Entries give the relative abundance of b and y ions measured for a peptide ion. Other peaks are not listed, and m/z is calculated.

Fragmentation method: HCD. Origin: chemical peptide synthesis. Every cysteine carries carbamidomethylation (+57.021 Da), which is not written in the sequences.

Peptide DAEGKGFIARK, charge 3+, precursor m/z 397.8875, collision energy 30
503.296: 100 "y9^2"
147.113: 77 "y1"
438.774: 65 "y8^2"
538.814: 54 "y10^2"
374.251: 42 "y3"
691.425: 38 "y6"
187.071: 29 "b2"
303.214: 21 "y2"
487.335: 19 "y4"
410.264: 9 "y7^2"
244.171: 9 "y4^2"

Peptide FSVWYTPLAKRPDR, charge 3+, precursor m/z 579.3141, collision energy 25
701.883: 100 "y11^2"
608.844: 77 "y10^2"
751.417: 25 "y12^2"
527.312: 23 "y9^2"
235.108: 16 "b2"
794.933: 13 "y13^2"
476.788: 8 "y8^2"
175.119: 6 "y1"
334.176: 5 "b3"
520.255: 5 "b4"
683.319: 1 "b5"
781.412: 1 "b13^2"
387.199: 1 "y3"
952.569: 1 "y8"
543.300: 1 "y4"
428.262: 1 "y7^2"
784.366: 1 "b6"

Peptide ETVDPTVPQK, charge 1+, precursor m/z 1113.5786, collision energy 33
372.224: 100 "y3"
669.393: 33 "y6"
742.362: 11 "b7"
445.193: 10 "b4"
471.293: 9 "y4"
643.293: 8 "b6"
275.171: 5 "y2"
542.246: 3 "b5"
784.420: 2 "y7"
231.098: 2 "b2"
330.166: 2 "b3"
147.113: 1 "y1"
572.340: 1 "y5"

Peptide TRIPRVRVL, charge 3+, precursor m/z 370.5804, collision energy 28
371.240: 100 "b3"
426.793: 9 "y7^2"
132.102: 8 "y1"
370.250: 8 "y6^2"
362.235: 7 "b6^2"
486.340: 5 "y4"
258.156: 4 "b2"
312.701: 2 "b5^2"
387.271: 2 "y3"
440.285: 2 "b7^2"
723.462: 1 "b6"
231.170: 1 "y2"
186.124: 1 "b3^2"

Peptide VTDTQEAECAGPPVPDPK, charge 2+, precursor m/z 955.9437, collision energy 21
456.245: 100 "y4"
244.166: 51 "y2"
1455.642: 51 "b14"
749.419: 51 "y7"
806.441: 41 "y8"
1162.468: 37 "b11"
1105.447: 23 "b10"
1037.508: 22 "y10"
1237.588: 21 "y12"
1166.551: 20 "y11"
1667.722: 18 "b16"
877.478: 15 "y9"
874.379: 15 "b8"
1366.631: 14 "y13"
674.299: 13 "b6"
1034.410: 10 "b9"
745.336: 10 "b7"
545.257: 8 "b5"
798.372: 5 "y15^2"
417.198: 5 "b4"
747.848: 5 "y14^2"
1494.689: 4 "y14"
652.366: 4 "y6"
855.886: 3 "y16^2"
906.409: 3 "y17^2"
359.193: 2 "y3"
1259.521: 2 "b12"
201.123: 1 "b2"
1710.764: 1 "y16"
1764.775: 1 "b17"
316.150: 1 "b3"
147.113: 1 "y1"
1595.737: 1 "y15"

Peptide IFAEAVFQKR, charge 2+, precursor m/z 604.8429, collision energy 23
474.767: 100 "y8^2"
548.301: 99 "y9^2"
948.526: 88 "y8"
261.160: 74 "b2"
578.341: 53 "y4"
748.446: 43 "y6"
677.409: 38 "y5"
877.489: 32 "y7"
332.197: 28 "b3"
461.239: 17 "b4"
175.119: 14 "y1"
439.248: 14 "y7^2"
532.277: 14 "b5"
631.345: 11 "b6"
431.272: 10 "y3"
303.214: 8 "y2"
1095.595: 7 "y9"
374.727: 4 "y6^2"
1034.567: 2 "b9"
906.472: 2 "b8"
778.413: 2 "b7"

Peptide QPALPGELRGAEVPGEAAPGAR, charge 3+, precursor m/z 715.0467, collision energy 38
867.450: 100 "y18^2"
825.421: 43 "y9"
959.511: 36 "y20^2"
175.119: 29 "y1"
725.892: 28 "y15^2"
728.369: 25 "y8"
400.230: 19 "y4"
924.490: 19 "y10"
542.305: 19 "y6"
1181.591: 12 "y13"
226.119: 12 "b2"
671.347: 9 "y7"
413.214: 9 "y9^2"
923.992: 7 "y19^2"
471.267: 6 "y5"
818.924: 5 "y17^2"
297.156: 5 "b3"
801.418: 4 "b16^2"
669.350: 4 "y14^2"
303.178: 3 "y3"
246.156: 3 "y2"
1318.711: 3 "b13"
410.240: 3 "b4"

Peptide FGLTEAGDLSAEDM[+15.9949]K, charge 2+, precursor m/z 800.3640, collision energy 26
981.419: 100 "y9"
1052.456: 88 "y10"
696.287: 48 "y6"
1181.499: 47 "y11"
791.357: 44 "b8"
1282.547: 42 "y12"
294.148: 32 "y2"
205.097: 30 "b2"
809.371: 28 "y7"
318.181: 27 "b3"
609.255: 25 "y5"
419.229: 24 "b4"
409.175: 21 "y3"
924.398: 19 "y8"
538.218: 18 "y4"
548.271: 18 "b5"
619.309: 15 "b6"
641.777: 15 "y12^2"
698.319: 7 "y13^2"
147.113: 6 "y1"
904.441: 6 "b9"
676.330: 3 "b7"
1306.580: 3 "b13"
991.473: 3 "b10"
1452.652: 3 "y14"
1191.553: 3 "b12"
726.830: 2 "y14^2"
526.732: 2 "y10^2"
1453.615: 2 "b14"
1395.631: 2 "y13"
1062.510: 1 "b11"

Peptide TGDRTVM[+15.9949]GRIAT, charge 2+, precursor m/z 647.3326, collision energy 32
510.785: 100 "y9^2"
596.809: 92 "y11^2"
587.803: 55 "b11^2"
495.743: 36 "b9^2"
430.204: 22 "b4"
630.321: 22 "b6"
517.309: 17 "y5"
120.066: 16 "y1"
864.461: 14 "y8"
531.252: 12 "b5"
552.285: 11 "b10^2"
274.103: 11 "b3"
191.103: 10 "y2"

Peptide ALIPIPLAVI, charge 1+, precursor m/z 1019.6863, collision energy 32
512.344: 100 "y5"
395.265: 38 "b4"
185.128: 19 "b2"
298.213: 16 "b3"
722.481: 15 "y7"
302.207: 8 "y3"
605.402: 8 "b6"
508.349: 6 "b5"
231.170: 4 "y2"
625.428: 2 "y6"
789.523: 2 "b8"
132.102: 1 "y1"

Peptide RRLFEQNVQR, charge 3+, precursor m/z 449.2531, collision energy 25
644.347: 100 "y5"
586.320: 90 "b9^2"
175.119: 42 "y1"
351.706: 39 "b5^2"
516.289: 38 "y4"
522.291: 36 "b8^2"
595.325: 34 "y9^2"
472.757: 30 "b7^2"
402.246: 19 "y3"
303.178: 15 "y2"
415.735: 14 "b6^2"
773.390: 9 "y6"

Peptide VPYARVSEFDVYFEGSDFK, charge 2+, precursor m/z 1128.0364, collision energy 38
1164.568: 100 "b10"
294.181: 66 "y2"
147.113: 35 "y1"
553.262: 30 "y5"
582.788: 25 "b10^2"
1263.637: 20 "b11"
682.304: 15 "y6"
829.373: 15 "y7"
902.473: 14 "b8"
409.208: 13 "y3"
1426.700: 11 "b12"
587.330: 10 "b5"
197.128: 8 "b2"
496.240: 7 "y4"
992.436: 6 "y8"
1091.504: 6 "y9"
632.322: 5 "b11^2"
360.192: 4 "b3"
431.229: 3 "b4"
1049.542: 2 "b9"
1961.892: 2 "b17"
1573.769: 2 "b13"
773.430: 2 "b7"
1078.502: 2 "y18^2"
686.398: 1 "b6"

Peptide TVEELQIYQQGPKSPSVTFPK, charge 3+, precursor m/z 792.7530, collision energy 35
244.166: 100 "y2"
201.123: 67 "b2"
782.412: 21 "y14^2"
147.113: 19 "y1"
330.166: 18 "b3"
459.209: 17 "b4"
391.234: 17 "y3"
838.954: 15 "y15^2"
1144.636: 15 "y11"
775.435: 14 "y7"
492.282: 9 "y4"
862.467: 9 "y8"
902.983: 8 "y16^2"
1563.817: 7 "y14"
1087.615: 7 "y10"
959.525: 7 "y17^2"
1024.047: 6 "y18^2"
700.880: 5 "y13^2"
1272.695: 5 "y12"
572.293: 4 "b5"
700.351: 4 "b6"
636.851: 4 "y12^2"
1400.753: 4 "y13"

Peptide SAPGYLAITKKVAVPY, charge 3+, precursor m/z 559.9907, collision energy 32
279.134: 100 "y2"
159.076: 13 "b2"
760.448: 9 "y14^2"
711.921: 4 "y13^2"
182.081: 4 "y1"
378.202: 2 "y3"
683.411: 1 "y12^2"
905.545: 1 "y8"
601.879: 1 "y11^2"
453.276: 1 "y8^2"
676.403: 1 "y6"
804.498: 1 "y7"
1089.667: 1 "y10"
1018.630: 1 "y9"
545.337: 1 "y10^2"
509.818: 1 "y9^2"
256.129: 1 "b3"
402.753: 1 "y7^2"
449.239: 1 "y4"